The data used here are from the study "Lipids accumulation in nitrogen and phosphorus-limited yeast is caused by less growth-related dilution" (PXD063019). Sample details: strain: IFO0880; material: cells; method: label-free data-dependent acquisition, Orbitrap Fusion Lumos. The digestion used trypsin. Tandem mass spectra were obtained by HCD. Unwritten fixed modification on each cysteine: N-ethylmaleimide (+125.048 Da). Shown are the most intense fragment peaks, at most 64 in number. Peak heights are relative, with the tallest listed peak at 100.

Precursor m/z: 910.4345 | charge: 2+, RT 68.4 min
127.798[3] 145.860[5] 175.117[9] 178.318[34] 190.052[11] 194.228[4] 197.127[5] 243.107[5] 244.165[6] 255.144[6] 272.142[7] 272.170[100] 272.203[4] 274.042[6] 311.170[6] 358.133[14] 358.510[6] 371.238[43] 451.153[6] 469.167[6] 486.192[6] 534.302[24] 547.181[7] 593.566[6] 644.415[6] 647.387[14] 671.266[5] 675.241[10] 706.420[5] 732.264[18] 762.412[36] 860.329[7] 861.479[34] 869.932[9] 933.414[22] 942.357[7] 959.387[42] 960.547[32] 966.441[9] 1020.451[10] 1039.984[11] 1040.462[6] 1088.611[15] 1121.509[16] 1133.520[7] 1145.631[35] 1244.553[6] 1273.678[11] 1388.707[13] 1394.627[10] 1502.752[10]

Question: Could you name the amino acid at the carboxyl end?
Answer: R (arginine).

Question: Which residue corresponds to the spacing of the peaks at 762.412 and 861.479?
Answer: The step is 99.067; valine (V) has residue mass 99.068 and matches it.

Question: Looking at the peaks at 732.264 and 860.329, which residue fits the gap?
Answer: A residue mass of 128.059, that of glutamine (Q), matches the observed gap of 128.065.

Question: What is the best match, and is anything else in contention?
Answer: {"(+42.01)-M(+15.99)QNDQGQVVDLYVPR": 0.99}

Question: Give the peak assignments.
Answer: y1 (175.117); b1 (190.052); int(VP) (197.127); int(QN) (243.107); y2-NH3 (255.144); y2 (272.170); int(QND) (358.133); y3 (371.238); int(QNDQ) (486.192); y4 (534.302); b4 (547.181); y5 (647.387); b5 (675.241); b6 (732.264); y6 (762.412); b7 (860.329); y7 (861.479); b8-NH3 (942.357); b8 (959.387); y8 (960.547); y9 (1088.611); y10 (1145.631); y11 (1273.678); y12 (1388.707); y13 (1502.752)

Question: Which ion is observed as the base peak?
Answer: Ion y2 is the peak at m/z 272.170: the last 2 residues (PR), charge 1+.

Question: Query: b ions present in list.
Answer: b1, b4, b5, b6, b7 and b8.